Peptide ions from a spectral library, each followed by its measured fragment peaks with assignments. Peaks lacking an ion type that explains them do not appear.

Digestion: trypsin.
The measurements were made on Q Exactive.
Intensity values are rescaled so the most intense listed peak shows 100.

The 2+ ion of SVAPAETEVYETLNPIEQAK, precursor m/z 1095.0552
129.10 9 y1-H2O
159.11 35 a2
169.10 67 b2-H2O
183.15 15 internal-PI-CO
187.11 37 b2
211.14 8 internal-PI
218.15 9 y2
231.10 10 internal-ET
240.13 15 b3-H2O
258.14 8 b3
298.14 77 internal-PAE
328.20 11 y3-H2O
329.18 15 y3-NH3
340.19 21 internal-PIE
346.21 16 y3
369.18 13 internal-APAE
399.19 26 internal-PAET
457.24 15 y4-H2O
468.25 16 internal-PIEQ
475.25 28 y4
528.23 40 internal-PAETE
539.28 10 internal-PIEQA
627.30 23 internal-PAETEV
668.36 10 y6-NH3
685.39 100 y6
799.43 25 y7
912.51 9 y8
1013.57 29 y9
1142.62 18 y10
1305.67 53 y11
1404.73 16 y12
1634.81 12 y14
ID confidence: secure

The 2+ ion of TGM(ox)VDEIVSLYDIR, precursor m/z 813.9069
136.08 16 immonium Y
158.09 8 y1-NH3
159.08 10 b2
175.12 23 y1
205.07 4 internal-GM(ox)
217.08 7 internal-DE-CO
219.12 5 internal-M(ox)V-CO
242.11 4 b3-CH4SO
245.08 4 internal-DE
247.11 4 internal-M(ox)V
288.20 100 y2
306.11 34 b3
566.29 4 y4
679.38 5 y5
766.41 32 y6
865.48 32 y7
978.57 26 y8
1107.60 22 y9
1222.64 25 y10
1321.69 15 y11
ID confidence: secure